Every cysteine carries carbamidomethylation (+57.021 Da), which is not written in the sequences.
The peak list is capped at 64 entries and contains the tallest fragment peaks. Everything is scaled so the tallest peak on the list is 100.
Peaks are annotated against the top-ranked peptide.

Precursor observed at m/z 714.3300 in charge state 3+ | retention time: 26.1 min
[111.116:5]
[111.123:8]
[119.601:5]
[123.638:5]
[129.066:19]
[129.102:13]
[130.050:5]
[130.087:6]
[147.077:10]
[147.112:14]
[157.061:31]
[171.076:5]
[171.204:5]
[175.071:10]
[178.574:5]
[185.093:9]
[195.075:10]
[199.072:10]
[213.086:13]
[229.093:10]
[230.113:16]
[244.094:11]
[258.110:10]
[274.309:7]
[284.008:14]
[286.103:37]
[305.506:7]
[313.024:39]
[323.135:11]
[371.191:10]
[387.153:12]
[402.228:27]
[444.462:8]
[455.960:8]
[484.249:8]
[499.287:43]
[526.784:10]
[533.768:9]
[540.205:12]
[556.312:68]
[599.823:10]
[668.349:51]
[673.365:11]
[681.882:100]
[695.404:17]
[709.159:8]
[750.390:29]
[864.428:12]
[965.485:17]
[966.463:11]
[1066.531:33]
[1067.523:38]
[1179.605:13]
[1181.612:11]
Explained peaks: {"129.102": "y1-18", "130.087": "y1-17", "147.077": "a2", "147.112": "y1", "157.061": "b2-18", "175.071": "b2", "286.103": "b3-18", "387.153": "b4-18", "402.228": "y4", "499.287": "y5", "533.768": "y11^2", "556.312": "y6", "750.390": "y8", "864.428": "y9", "965.485": "y10", "1066.531": "y11", "1179.605": "y12"}
Peptide call: SSETQAN[Deamidated]NELTTNGHGPPASK
Assignment confidence: toss-up, 40%
Next best: SSETQANN[Deamidated]ELTTNGHGPPASK (long shot, 30%); SSETQ[Deamidated]ANNELTTNGHGPPASK (long shot, 25%)
Protein match: DNA polymerase delta subunit 3 (POLD3, Q15054) | Protein's organism: Homo sapiens

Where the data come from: Taxon: Homo sapiens. Fragmentation by HCD.